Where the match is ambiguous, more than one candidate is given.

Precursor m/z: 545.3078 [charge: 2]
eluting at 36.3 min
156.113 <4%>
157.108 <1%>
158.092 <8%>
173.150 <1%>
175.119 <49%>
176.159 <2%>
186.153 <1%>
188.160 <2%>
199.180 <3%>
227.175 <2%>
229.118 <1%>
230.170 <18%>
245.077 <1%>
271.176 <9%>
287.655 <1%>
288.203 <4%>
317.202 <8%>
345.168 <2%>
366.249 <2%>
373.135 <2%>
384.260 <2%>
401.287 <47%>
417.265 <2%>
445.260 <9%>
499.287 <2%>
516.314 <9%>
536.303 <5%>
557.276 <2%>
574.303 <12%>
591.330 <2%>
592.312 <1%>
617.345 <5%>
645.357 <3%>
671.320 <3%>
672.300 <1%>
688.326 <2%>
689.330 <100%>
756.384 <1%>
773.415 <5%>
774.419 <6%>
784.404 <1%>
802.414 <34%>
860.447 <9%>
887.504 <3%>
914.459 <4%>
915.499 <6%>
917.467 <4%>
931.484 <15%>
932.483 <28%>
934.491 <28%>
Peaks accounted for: 175.119 (y1 +R), 288.203 (y2 +L), 401.287 (y3 +L), 516.314 (y4 +D), 645.357 (y5 +E), 773.415 (y6 +Q), 317.202 (b1 +[TMT6plex]-S), 445.260 (b2 +Q), 574.303 (b3 +E), 689.330 (b4 +D), 802.414 (b5 +L), 915.499 (b6 +L), 157.108 (y1-18), 158.092 (y1-17), 271.176 (y2-17), 384.260 (y3-17), 499.287 (y4-17), 756.384 (y6-17), 557.276 (b3-17), 671.320 (b4-18), 672.300 (b4-17), 784.404 (b5-18), 417.265 (a2), 774.419 (a5), 887.504 (a6), 536.303 (p-18^2+), 199.180 (int. LL-28), 227.175 (int. LL), 229.118 (int. DL), 245.077 (int. ED), 373.135 (int. QED), 230.170 (cleaved tag)
Candidates:
* [TMT6plex]-SQEDLLR (firm, 99%)
Calculated mass: 1088.6029 Da
Intensity explained: 76%
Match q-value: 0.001
Order not shown by the fragments: none

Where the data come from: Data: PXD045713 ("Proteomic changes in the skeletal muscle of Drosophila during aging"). The sample derives from Drosophila melanogaster. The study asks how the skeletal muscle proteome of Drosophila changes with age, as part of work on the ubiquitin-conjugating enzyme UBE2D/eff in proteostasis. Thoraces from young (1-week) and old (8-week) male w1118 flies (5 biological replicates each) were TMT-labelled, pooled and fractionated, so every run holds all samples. Experimental condition: run type: fraction series; strain: w1118; material: thorax (skeletal muscle), male; mixed conditions: age 1 week and 8 weeks; fraction: 3. Cleavage enzyme: trypsin. Fragmentation: HCD; instrument: Orbitrap Fusion.